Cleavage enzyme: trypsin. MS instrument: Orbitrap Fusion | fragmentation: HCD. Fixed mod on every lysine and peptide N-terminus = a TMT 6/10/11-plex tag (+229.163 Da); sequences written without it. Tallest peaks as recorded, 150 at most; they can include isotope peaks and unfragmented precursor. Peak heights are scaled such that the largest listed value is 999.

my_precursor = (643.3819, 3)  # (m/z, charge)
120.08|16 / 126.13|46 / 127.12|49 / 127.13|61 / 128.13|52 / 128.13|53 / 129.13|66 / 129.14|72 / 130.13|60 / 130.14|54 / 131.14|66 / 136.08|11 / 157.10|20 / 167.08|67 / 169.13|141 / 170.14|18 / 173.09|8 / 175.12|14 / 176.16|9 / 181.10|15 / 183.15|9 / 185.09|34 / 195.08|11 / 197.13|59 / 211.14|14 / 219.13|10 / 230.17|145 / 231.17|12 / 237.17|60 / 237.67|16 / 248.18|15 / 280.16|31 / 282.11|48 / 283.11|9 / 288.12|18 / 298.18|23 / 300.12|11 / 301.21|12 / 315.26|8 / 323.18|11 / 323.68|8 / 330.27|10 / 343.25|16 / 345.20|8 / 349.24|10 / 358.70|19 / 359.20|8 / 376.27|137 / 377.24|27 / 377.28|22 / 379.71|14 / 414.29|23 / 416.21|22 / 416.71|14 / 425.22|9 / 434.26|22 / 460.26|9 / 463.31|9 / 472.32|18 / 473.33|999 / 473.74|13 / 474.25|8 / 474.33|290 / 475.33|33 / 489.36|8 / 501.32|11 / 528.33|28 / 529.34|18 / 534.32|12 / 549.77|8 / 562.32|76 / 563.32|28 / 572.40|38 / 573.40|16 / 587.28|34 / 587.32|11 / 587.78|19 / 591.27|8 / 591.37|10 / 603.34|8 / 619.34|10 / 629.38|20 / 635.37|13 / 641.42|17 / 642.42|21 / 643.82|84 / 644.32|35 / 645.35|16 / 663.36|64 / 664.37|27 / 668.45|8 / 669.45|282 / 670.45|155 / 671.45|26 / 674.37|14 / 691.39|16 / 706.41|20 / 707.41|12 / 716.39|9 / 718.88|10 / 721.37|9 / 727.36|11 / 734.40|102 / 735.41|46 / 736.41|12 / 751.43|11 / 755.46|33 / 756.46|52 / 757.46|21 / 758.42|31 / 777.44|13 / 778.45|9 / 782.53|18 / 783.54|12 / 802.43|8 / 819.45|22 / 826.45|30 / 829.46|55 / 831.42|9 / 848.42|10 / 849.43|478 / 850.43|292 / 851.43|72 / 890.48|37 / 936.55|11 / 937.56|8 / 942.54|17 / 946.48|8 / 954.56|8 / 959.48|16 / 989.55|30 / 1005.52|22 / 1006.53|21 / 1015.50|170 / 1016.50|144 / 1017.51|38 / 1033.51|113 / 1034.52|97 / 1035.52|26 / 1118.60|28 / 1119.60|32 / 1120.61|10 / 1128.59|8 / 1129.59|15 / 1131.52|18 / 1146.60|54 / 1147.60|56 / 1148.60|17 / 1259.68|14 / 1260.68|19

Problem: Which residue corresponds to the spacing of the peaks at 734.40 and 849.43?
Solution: It works out to 115.03, which fits aspartate (D) (residue mass 115.03).

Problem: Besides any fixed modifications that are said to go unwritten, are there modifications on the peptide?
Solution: No modifications to list.

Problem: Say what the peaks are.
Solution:
m/z 120.08: Imm-F
m/z 126.13: tag reporter
m/z 127.12: tag reporter
m/z 127.13: tag reporter
m/z 128.13: tag reporter
m/z 128.13: tag reporter
m/z 129.13: tag reporter
m/z 129.14: tag reporter
m/z 130.13: tag reporter
m/z 130.14: tag reporter
m/z 131.14: tag reporter
m/z 157.10: PS-CO internal
m/z 167.08: PS-H2O internal
m/z 169.13: PV-CO internal
m/z 170.14: PV-CO internal 13C
m/z 173.09: TA internal
m/z 183.15: LP-CO internal
m/z 185.09: PS internal
m/z 197.13: PV internal
m/z 211.14: LP internal
m/z 230.17: cleaved tag
m/z 231.17: cleaved tag 13C
m/z 237.17: y2(2+)
m/z 237.67: y2(2+) 13C
m/z 280.16: PSL-H2O internal
m/z 282.11: DPS-H2O internal
m/z 283.11: DPS-H2O internal 13C
m/z 288.12: TAD internal
m/z 298.18: PSL internal
m/z 300.12: DPS internal
m/z 349.24: a1
m/z 376.27: y1
m/z 377.24: b1
m/z 377.28: y1 13C
m/z 434.26: b2
m/z 473.33: y2
m/z 474.33: y2 13C
m/z 475.33: y2 13C2
m/z 534.32: a3
m/z 562.32: b3
m/z 563.32: b3 13C
m/z 572.40: y3
m/z 573.40: y3 13C
m/z 635.37: a4
m/z 645.35: b4-H2O
m/z 663.36: b4
m/z 664.37: b4 13C
m/z 669.45: y4
m/z 670.45: y4 13C
m/z 671.45: y4 13C2
m/z 706.41: a5
m/z 707.41: a5 13C
m/z 716.39: b5-H2O
m/z 734.40: b5
m/z 735.41: b5 13C
m/z 736.41: b5 13C2
m/z 782.53: y5
m/z 783.54: y5 13C
m/z 831.42: b6-H2O
m/z 849.43: b6
m/z 850.43: b6 13C
m/z 851.43: b6 13C2
m/z 946.48: b7
m/z 1005.52: a8
m/z 1006.53: a8 13C
m/z 1015.50: b8-H2O
m/z 1016.50: b8-H2O 13C
m/z 1017.51: b8-H2O 13C2
m/z 1033.51: b8
m/z 1034.52: b8 13C
m/z 1035.52: b8 13C2
m/z 1118.60: a9
m/z 1119.60: a9 13C
m/z 1120.61: a9 13C2
m/z 1128.59: b9-H2O
m/z 1146.60: b9
m/z 1147.60: b9 13C
m/z 1148.60: b9 13C2
m/z 1259.68: b10
m/z 1260.68: b10 13C

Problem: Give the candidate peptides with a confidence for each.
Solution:
1) FGQTADPSLLPVPK - 0.99